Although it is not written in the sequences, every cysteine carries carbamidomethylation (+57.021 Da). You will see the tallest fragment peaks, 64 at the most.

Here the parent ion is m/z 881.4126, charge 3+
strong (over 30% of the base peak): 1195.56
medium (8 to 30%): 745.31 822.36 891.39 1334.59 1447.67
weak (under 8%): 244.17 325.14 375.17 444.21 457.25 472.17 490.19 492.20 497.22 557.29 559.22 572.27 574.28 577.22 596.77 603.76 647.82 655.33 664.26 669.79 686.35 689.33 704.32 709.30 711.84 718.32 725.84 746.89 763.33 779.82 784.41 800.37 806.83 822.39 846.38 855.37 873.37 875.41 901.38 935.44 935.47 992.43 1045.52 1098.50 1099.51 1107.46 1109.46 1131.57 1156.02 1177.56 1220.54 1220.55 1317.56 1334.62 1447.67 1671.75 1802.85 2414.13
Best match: CELSSSVQTDINLPYLTM(ox)DASGPK [99%]
Mods: oxidation on M18
Formula: C111H180N28O42S2
Calculated monoisotopic mass: 2641.2251 Da
Precursor mass error: -3.5 ppm
Explained intensity: 67%
Bond coverage: 15 of 23
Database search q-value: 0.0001
Protein: Stress-70 protein, mitochondrial (HSPA9, Q3ZCH0)
Location: 317-340
Taxon: Bos taurus
Residues the ladder does not order: C1-S4, T17-M18, D19-G22, P23-K24
Fragment assignments: 244.17 y_2+ | 375.17 a_3+ | 444.21 internal VQTD | 490.19 b_4+ | 559.22 b_5-H2O+ | 574.28 y_6+ | 577.22 b_5+ | 664.26 b_6+ | 711.84 y_13++ | 745.31 b_7-H2O+ | 763.33 b_7+ | 822.36 y_8+ | 873.37 b_8-H2O+ | 875.41 parent-H2O+++ | 891.39 b_8+ | 935.44 y_9+ | 992.43 b_9+ | 1098.50 y_10+ | 1107.46 b_10+ | 1131.57 y_11-CH4SO+ | 1177.56 y_11-H2O+ | 1195.56 y_11+ | 1220.55 b_11+ | 1317.56 b_12-NH3+ | 1334.59 b_12+ | 1447.67 b_13+ | 1802.85 b_16-H2O+

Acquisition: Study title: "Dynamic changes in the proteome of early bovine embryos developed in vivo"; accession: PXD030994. The sample material stems from Bos taurus. Sample conditions: strain: Holstein (donor dams); material: pooled embryos; setting: developed in vivo; time: blastocyst. Proteins were digested with trypsin. For these measurements the instrument was timsTOF Pro.